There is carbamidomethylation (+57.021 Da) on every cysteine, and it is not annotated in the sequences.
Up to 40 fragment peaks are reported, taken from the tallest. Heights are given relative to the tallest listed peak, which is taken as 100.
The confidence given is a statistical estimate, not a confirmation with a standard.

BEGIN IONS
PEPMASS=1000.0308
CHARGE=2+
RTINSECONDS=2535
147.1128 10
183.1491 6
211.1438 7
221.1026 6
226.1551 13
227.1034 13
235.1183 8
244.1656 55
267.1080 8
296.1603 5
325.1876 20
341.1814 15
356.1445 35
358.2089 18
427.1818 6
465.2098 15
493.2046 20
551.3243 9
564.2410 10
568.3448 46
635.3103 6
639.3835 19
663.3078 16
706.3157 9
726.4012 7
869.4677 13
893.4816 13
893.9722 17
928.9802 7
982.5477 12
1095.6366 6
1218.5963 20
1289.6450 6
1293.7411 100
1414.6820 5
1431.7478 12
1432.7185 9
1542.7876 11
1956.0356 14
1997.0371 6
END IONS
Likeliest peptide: [Carbamyl]-VAPEEHPTLLTEAPLNPK
Est. probability: 90%
Elemental formula: C89H143N23O29 | Calculated mass: 1998.0422 Da | Backbone bonds with an ion: 10 of 17 | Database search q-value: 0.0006 | Residues whose order the peaks leave open: V1-A2, P3-H6, P7-T8, T11-E12, P14-L15
Labelled peaks: y(1) at 147.1128 | y(2) at 244.1656 | y(3) at 358.2089 | y(5) at 568.3448 | y(6) at 639.3835 | y(8) at 869.4677 | y(9) at 982.5477 | y(10) at 1095.6366 | y(12) at 1293.7411 | y(16)^2 at 893.4816 | b(6) at 706.3157 | y(2)-H2O at 226.1551 | y(3)-NH3 at 341.1814 | y(5)-NH3 at 551.3243 | internal-PL-CO at 183.1491 | internal-PL at 211.1438 | internal-PE at 227.1034 | internal-HP at 235.1183 | internal-EH at 267.1080 | internal-PLN at 325.1876 | internal-PEE at 356.1445 | internal-APEE at 427.1818 | internal-EHPT at 465.2098 | internal-PEEH at 493.2046

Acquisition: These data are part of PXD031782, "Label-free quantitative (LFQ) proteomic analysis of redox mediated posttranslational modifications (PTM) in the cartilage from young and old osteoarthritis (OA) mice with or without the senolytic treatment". The sample derives from Mus musculus. The protease here was trypsin. Instrument for these spectra: Q Exactive HF.